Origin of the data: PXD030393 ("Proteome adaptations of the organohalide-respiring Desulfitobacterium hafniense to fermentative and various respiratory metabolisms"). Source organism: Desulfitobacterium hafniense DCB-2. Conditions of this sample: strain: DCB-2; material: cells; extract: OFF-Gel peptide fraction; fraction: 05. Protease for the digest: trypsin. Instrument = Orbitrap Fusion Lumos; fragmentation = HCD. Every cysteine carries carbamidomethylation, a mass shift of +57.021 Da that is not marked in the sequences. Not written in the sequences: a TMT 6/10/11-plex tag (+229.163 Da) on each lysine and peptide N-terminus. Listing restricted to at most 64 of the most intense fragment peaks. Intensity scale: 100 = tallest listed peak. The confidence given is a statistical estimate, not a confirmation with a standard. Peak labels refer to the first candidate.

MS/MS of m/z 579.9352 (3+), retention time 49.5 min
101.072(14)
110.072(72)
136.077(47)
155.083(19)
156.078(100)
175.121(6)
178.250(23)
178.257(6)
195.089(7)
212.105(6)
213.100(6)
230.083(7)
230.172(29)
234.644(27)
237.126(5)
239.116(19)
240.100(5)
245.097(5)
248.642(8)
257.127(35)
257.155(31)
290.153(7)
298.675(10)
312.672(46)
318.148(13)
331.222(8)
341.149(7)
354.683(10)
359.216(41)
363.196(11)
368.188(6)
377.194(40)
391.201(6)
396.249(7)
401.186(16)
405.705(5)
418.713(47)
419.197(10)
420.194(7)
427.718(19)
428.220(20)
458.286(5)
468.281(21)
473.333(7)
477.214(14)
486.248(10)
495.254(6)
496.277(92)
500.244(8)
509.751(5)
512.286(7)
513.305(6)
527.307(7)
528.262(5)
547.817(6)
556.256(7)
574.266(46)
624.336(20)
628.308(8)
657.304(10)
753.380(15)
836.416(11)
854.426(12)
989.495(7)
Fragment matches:
mz,ion
156.078,y1
257.127,y2
420.194,y3
477.214,y4
574.266,y5
359.216,b1
496.277,b2
248.642,b2++
624.336,b3
312.672,b3++
753.380,b4
377.194,b4++
854.426,b5
427.718,b5++
239.116,y2-H2O
556.256,y5-H2O
657.304,y6-CH4SO
368.188,b4-H2O++
836.416,b5-H2O
418.713,b5-H2O++
500.244,b6-H2O++
331.222,a1
468.281,a2
155.083,int(PG)
245.097,int(M[+15.9949]P)
318.148,int(PGY)
419.197,int(PGYT)
101.072,imm Q
110.072,imm H
136.077,imm Y
230.172,whole tag
428.220,b5++ 13C
Proposed peptide: EHQETYM[+15.9949]PGYTH
Probability: 99%
Next best: n/a
Source protein: Argininosuccinate lyase (argH, B8FWX3) | Measured neutral mass: 1736.784 Da | Specificity: one end was not made by the enzyme | Residues the ladder does not order: Y6-M7